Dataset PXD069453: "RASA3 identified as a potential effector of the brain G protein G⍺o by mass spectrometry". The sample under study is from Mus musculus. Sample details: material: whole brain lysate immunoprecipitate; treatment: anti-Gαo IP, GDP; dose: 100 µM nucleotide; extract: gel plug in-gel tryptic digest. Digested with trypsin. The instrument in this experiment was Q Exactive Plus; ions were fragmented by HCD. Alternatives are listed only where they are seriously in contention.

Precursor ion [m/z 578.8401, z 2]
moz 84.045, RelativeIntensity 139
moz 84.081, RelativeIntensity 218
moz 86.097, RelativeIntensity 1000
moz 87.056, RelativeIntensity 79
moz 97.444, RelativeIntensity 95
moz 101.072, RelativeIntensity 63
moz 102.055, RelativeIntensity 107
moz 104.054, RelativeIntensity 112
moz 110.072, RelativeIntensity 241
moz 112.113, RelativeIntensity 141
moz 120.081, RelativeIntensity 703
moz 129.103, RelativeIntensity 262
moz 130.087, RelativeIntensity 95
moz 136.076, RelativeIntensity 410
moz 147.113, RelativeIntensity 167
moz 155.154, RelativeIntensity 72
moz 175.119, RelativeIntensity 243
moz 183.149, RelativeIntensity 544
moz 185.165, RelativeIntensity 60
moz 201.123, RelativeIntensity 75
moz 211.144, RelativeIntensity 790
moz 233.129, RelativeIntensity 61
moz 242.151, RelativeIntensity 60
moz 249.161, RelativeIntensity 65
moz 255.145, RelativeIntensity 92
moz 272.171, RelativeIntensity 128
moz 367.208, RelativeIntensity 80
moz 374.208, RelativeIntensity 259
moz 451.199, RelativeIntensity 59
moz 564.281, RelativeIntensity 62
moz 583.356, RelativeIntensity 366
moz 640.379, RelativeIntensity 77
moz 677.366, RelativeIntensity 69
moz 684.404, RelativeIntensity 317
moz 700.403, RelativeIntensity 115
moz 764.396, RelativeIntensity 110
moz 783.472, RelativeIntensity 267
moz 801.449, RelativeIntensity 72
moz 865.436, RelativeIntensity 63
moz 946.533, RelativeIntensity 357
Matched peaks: 175.119 -> y(1) | 272.171 -> y(2) | 583.356 -> y(5) | 684.404 -> y(6) | 783.472 -> y(7) | 946.533 -> y(8) | 211.144 -> b(2) | 374.208 -> b(3) | 255.145 -> y(2)-NH3 | 112.113 -> a(1) | 183.149 -> a(2) | 201.123 -> int VT | 86.097 -> imm. L/I | 136.076 -> imm. Y
What it could be:
1) [Delta:H(2)C(2)]-LAYVTPTIPR - high
Error: +0.4 ppm
Source protein: Protein phosphatase 1 regulatory subunit 12A (Ppp1r12a, Q9DBR7)
Protein positions: 494-503
Measured neutral mass: 1155.666 Da